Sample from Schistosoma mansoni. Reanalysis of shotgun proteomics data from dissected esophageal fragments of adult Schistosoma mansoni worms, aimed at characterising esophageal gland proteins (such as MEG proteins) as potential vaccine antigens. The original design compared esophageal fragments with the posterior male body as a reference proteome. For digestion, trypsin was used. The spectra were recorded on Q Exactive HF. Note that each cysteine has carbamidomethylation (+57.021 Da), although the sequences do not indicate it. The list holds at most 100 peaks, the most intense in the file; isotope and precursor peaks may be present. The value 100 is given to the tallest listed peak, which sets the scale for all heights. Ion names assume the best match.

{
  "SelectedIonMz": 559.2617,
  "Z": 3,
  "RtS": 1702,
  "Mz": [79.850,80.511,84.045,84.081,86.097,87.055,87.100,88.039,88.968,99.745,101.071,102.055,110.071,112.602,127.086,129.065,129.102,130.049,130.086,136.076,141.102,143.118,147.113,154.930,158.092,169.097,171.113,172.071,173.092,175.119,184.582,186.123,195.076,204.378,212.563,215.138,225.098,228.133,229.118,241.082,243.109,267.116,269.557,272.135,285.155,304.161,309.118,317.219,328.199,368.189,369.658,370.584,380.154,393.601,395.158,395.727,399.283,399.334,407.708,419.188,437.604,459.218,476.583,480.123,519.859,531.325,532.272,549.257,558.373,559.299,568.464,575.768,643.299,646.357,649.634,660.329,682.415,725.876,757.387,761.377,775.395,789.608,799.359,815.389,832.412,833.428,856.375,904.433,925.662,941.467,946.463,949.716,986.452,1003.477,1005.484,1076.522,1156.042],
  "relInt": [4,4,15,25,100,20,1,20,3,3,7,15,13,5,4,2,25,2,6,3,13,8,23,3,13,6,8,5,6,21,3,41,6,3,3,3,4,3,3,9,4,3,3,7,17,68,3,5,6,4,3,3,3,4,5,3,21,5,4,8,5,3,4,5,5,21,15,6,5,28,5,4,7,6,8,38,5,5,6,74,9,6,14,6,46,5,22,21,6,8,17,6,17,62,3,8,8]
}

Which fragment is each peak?
mz,ion
147.113,y1
531.325,y4
646.357,y5
775.395,y6
904.433,y7
1005.484,y8
1076.522,y9
129.102,y1-H2O
130.086,y1-NH3
757.387,y6-H2O
87.055,a1
186.123,a2
84.045,imm. E-H2O
84.081,imm. K-NH3
86.097,imm. L/I
88.039,imm. D
101.071,imm. Q
102.055,imm. E
87.100,imm. L/I M+1

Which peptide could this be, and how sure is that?
1) NVQEEATEEDIRDK [99%]
Further peaks fit a co-eluting peptide: LGNATQLDER, charge 2, m/z 558.78; its peaks: b2 171.113, y1 175.119, b3 285.155, y2 304.161, y3 419.188, y4 532.272, y5 660.329, y6 761.377, y7 832.412, y8 946.463, y9 1003.477